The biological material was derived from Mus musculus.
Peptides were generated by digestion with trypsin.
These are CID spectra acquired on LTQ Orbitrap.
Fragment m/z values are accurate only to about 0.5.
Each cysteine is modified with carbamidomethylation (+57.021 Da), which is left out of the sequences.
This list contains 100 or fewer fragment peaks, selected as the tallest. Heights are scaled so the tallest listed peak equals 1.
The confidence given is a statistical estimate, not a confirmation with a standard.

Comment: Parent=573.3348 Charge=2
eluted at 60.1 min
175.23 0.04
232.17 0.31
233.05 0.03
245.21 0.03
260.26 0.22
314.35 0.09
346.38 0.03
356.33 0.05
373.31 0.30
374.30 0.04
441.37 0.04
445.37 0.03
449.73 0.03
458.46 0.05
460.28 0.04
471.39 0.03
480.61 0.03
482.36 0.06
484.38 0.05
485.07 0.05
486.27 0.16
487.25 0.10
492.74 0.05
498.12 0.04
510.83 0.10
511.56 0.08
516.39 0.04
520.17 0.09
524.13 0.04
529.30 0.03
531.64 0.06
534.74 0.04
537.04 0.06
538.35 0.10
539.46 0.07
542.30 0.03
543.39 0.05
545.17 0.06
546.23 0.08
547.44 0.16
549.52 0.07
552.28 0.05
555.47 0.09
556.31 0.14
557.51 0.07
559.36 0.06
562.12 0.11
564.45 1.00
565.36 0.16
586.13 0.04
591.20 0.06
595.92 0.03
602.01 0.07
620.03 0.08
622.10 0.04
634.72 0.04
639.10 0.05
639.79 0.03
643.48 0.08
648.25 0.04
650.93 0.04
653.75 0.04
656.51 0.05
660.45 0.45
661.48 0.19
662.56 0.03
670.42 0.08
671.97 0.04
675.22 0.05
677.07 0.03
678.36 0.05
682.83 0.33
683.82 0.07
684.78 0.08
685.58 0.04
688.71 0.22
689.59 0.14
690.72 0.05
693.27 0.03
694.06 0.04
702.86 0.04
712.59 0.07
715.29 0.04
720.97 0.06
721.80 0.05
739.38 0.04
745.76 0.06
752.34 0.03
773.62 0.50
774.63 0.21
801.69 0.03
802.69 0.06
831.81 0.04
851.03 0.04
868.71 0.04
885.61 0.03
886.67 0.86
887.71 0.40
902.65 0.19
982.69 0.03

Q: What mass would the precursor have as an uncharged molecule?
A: From (m/z − 1.00728) × 2 we get 1144.655 Da.

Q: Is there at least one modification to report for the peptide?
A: No modifications to list.

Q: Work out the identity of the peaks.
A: 660.45 [y6], 773.62 [y7], 886.67 [y8], 486.27 [b4], 643.48 [y6-NH3], 232.17 [a2], 458.46 [a4], 260.26 [y2 or b2], 373.31 [b3 or y3], 555.47 [y5-H2O or b5-H2O], 564.45 [precursor-H2O++], 661.48 [y6 isotope], 774.63 [y7 isotope], 887.71 [y8 isotope]

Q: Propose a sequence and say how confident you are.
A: CVLLSAEILK [probable, 85%]

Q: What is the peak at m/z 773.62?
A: The m/z 773.62 peak is y7, meaning the last 7 residues (LSAEILK), charge 1+.

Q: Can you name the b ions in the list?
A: b4.